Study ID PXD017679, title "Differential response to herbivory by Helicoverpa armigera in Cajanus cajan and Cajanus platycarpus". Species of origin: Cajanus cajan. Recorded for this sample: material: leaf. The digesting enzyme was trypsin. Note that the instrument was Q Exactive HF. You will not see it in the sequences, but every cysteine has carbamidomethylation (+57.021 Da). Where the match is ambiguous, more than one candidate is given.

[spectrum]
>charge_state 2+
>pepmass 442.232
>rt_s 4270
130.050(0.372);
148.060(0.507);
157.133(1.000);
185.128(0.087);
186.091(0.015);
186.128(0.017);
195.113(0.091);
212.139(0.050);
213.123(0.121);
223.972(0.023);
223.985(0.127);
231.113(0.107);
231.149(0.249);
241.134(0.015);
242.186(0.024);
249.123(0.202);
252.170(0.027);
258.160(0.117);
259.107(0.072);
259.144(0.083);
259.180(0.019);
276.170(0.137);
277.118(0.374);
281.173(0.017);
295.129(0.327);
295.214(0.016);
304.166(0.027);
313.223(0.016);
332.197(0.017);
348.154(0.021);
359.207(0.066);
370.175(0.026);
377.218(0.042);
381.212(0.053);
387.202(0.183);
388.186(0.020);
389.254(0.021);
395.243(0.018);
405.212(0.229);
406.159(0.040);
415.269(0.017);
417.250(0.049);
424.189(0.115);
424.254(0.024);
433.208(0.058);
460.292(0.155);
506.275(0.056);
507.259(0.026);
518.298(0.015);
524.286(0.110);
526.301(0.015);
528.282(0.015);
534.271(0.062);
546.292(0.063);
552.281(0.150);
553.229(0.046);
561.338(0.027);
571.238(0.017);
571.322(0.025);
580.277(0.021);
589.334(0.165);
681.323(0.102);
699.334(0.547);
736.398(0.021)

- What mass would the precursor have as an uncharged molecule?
  882.449 Da, obtained as 2 × (m/z − 1.00728).

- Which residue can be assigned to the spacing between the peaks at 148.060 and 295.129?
  For a gap of 147.069, the match is phenylalanine (F), with residue mass 147.068.

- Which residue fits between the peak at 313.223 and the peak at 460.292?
  The gap comes to 147.069. The residue that fits is phenylalanine (F), residue mass 147.068.

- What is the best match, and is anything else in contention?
  AIKFEFE (fairly high, 95%)

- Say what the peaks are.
  157.133: a2 | 699.334: y5 | 148.060: y1 | 277.118: y2-18 | 130.050: y1-18 | 295.129: y2 | 405.212: internal-KFE | 387.202: internal-KFE-18 | 589.334: b5 | 460.292: b4 | 552.281: internal-KFEF | 276.170: internal-KF | 424.189: internal-FEF | 681.323: y5-18 | 185.128: b2 | 553.229: y4-18 | 406.159: y3-18 | 561.338: a5 | 571.322: b5-18 | 242.186: internal-IK | 736.398: b6 | 389.254: internal-IKF | 571.238: y4 | 295.214: b3-18 | 313.223: b3 | 518.298: internal-IKFE

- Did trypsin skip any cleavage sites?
  n = 1; after K3.